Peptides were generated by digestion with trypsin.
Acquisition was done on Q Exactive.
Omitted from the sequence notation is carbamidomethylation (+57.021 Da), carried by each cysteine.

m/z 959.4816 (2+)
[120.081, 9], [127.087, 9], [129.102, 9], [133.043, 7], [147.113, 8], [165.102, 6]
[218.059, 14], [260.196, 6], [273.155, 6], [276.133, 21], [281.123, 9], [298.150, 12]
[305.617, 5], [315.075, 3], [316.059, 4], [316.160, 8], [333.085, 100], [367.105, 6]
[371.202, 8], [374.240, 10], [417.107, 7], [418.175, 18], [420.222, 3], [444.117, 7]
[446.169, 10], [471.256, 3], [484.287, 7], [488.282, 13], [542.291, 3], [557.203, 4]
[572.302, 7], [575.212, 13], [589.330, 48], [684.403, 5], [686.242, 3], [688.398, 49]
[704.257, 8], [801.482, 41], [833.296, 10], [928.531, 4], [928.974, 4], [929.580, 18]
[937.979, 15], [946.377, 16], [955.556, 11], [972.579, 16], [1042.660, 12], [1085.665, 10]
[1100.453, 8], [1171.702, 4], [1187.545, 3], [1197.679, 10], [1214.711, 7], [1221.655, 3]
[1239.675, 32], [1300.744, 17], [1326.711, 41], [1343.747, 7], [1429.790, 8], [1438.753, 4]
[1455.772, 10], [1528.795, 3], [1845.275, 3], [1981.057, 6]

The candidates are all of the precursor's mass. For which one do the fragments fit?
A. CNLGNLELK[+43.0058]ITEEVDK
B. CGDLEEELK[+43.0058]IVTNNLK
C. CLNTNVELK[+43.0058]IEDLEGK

B. Matched b and y ions by option: 1 for A, 18 for B and 1 for C.

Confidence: 90%
Peaks accounted for: 129.10 (y1-H2O), 133.04 (a1), 147.11 (y1), 218.06 (b2), 260.20 (y2), 315.08 (b3-H2O), 333.09 (b3), 374.24 (y3), 418.18 (a4), 446.17 (b4), 471.26 (y4-NH3), 488.28 (y4), 557.20 (b5-H2O), 572.30 (y5-NH3), 575.21 (b5), 589.33 (y5), 686.24 (b6-H2O), 688.40 (y6), 704.26 (b6), 801.48 (y7), 833.30 (b7), 946.38 (b8), 955.56 (y8-NH3), 972.58 (y8), 1085.67 (y9), 1100.45 (b9-NH3), 1197.68 (y10-NH3), 1214.71 (y10), 1343.75 (y11), 1455.77 (y12-NH3)